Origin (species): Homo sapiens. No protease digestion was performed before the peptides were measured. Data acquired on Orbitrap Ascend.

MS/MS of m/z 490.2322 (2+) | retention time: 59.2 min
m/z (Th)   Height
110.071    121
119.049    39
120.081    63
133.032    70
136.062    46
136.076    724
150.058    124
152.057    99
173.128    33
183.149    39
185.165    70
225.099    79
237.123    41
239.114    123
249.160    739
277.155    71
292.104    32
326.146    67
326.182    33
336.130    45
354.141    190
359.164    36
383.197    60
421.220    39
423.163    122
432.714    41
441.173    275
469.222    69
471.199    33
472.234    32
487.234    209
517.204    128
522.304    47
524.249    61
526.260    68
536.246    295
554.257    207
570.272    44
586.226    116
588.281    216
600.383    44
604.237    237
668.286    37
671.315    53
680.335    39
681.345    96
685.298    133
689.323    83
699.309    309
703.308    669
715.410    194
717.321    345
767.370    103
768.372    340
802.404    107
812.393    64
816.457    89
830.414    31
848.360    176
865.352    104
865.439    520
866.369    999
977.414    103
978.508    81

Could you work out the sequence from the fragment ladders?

The precursor is at m/z 490.2322, its charge is 2+, and its neutral mass is 978.450 Da.

The y series goes from the C-terminus, and its starting value is water plus a proton (19.018):
y1 150.058: +131.040 = M
y ion 487.234: +337.176 = an open gap
y ion 588.281: +101.047 = T
y ion 703.308: +115.027 = D
y ion 866.369: +163.061 = Y
Taking the last y ion from MH+ leaves 113.09 = L/I

b series, N-terminal end first, starting from the mass of a proton (1.007):
b2 277.155: +276.148 = a gap that could be L/I + Y
b ion 717.321: +440.166 = an open gap
(MH+ - H2O) less the final b ion: 244.13 = a gap that could be F + P, or L/I + M

From b 717.321, y 487.234 and the neutral mass: 224.09 = a gap that could be H + S
From b 717.321, y 150.058 and the neutral mass: 113.09 = L/I

That gives LYDT[224.09 Da]LM; these steps do not settle the rest. Mass does not tell L from I, so L stands for either.

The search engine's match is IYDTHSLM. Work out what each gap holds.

Gap 224.09 -> HS (224.091)
Calculated mass 978.448 Da; observed 978.450 Da.

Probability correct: 0.99
Labelled peaks: immonium H 110.071, immonium Y 136.076, y_1 150.058, internal HS 225.099, internal TH 239.114, a_2 249.160, b_2 277.155, internal THS 326.146, internal DTH-H2O 336.130, internal DTH 354.141, b_6(2+) 359.164, internal DTHS 441.173, y_4-H2O 469.222, y_4 487.234, internal YDTH 517.204, y_5-H2O 570.272, y_5 588.281, y_6-H2O 685.298, a_6 689.323, b_6-H2O 699.309, y_6 703.308, b_6 717.321, b_7-H2O 812.393, y_7-H2O 848.360, y_7 866.369